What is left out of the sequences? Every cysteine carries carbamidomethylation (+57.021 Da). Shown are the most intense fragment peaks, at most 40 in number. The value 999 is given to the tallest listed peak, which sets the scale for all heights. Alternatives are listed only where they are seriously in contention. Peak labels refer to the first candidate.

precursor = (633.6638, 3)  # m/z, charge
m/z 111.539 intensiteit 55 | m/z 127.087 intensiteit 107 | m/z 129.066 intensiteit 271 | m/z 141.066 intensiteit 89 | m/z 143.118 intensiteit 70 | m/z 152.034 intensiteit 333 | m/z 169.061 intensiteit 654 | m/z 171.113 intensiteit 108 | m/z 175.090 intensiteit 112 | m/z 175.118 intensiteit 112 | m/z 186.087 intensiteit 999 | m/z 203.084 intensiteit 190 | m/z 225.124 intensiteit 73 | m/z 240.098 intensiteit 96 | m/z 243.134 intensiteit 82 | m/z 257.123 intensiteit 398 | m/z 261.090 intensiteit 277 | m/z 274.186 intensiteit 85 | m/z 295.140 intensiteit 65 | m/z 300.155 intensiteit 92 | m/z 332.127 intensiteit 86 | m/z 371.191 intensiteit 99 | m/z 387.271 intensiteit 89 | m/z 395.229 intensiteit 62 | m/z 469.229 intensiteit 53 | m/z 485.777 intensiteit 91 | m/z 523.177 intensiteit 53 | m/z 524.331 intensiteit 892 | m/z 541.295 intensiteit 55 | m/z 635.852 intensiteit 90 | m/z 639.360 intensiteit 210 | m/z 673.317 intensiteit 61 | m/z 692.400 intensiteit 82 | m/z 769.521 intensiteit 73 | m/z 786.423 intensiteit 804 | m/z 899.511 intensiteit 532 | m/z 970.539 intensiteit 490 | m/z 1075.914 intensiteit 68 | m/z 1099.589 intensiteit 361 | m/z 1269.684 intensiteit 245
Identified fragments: y1 +R 175.118, y2 +V 274.186, y3 +I 387.271, y4 +H 524.331, y5 +D 639.360, y6 +F 786.423, y7 +I 899.511, y8 +A 970.539, y8 2+ 485.777, y9 +E 1099.589, y11 +GL 1269.684, b2 +GQ 186.087, b3 +A 257.123, y9-H2O 2+ 541.295, b2-NH3 169.061, b3-NH3 240.098, internal LG-CO 143.118, internal LG 171.113, internal AM-CO 175.090, internal AM 203.084, internal EL-H2O 225.124, internal EL 243.134, internal ME 261.090, internal ELG 300.155, internal AME 332.127, internal GLEA 371.191
Best hit: GQAMELGLEAIFDHIVR
Est. probability: 0.99
Modifications: none | Formula: C84H135N23O25S | Calculated mass: 1897.9720 Da | Mass error: -1.3 ppm | Explained intensity: 83% | Protein match: Arylamine N-acetyltransferase 2 (NAT2, P11245) | Taxon: Homo sapiens | Precursor neutral mass: 1897.970 Da | Residues the ladder does not order: G1-Q2, M4-L6, G7-L8

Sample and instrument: Origin (species): Homo sapiens. Tandem mass spectra were obtained by HCD.